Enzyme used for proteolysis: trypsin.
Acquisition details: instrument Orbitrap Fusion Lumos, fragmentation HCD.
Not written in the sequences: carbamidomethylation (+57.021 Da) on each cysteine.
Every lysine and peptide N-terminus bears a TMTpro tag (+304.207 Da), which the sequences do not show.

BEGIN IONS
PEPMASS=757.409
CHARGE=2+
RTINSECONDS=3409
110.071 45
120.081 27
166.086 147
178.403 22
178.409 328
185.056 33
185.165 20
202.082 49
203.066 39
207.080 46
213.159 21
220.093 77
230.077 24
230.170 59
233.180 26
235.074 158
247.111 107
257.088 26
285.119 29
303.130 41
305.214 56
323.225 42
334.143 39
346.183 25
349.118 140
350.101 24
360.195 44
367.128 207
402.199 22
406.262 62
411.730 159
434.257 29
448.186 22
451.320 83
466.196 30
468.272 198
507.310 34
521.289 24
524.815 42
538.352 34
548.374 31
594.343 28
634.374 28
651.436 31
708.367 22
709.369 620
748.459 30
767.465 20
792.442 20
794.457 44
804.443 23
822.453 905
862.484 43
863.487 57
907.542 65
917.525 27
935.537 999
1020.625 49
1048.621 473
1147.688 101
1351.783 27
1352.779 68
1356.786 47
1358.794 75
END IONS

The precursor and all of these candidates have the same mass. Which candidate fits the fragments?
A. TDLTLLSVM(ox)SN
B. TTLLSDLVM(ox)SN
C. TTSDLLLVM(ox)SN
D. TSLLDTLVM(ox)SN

Selected: C, TTSDLLLVM(ox)SN.

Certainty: firm
Fragment annotation: {"935.537": "b6", "822.453": "b5", "709.369": "b4", "1048.621": "b7", "367.128": "y3", "235.074": "int M(ox)S", "349.118": "y3-H2O", "247.111": "int VM(ox)", "1147.688": "b8", "220.093": "y2", "907.542": "a6", "406.262": "b1", "305.214": "tag ion", "202.082": "y2-H2O", "1020.625": "a7", "207.080": "int M(ox)S-CO", "794.457": "a5", "360.195": "int LVM(ox)", "303.130": "y3-CH4SO", "334.143": "int VM(ox)S", "203.066": "y2-NH3", "507.310": "b2", "466.196": "y4", "594.343": "b3", "917.525": "b6-H2O", "350.101": "y3-NH3", "804.443": "b5-H2O", "448.186": "y4-H2O", "402.199": "y4-CH4SO", "213.159": "int LV", "185.165": "int LV-CO"}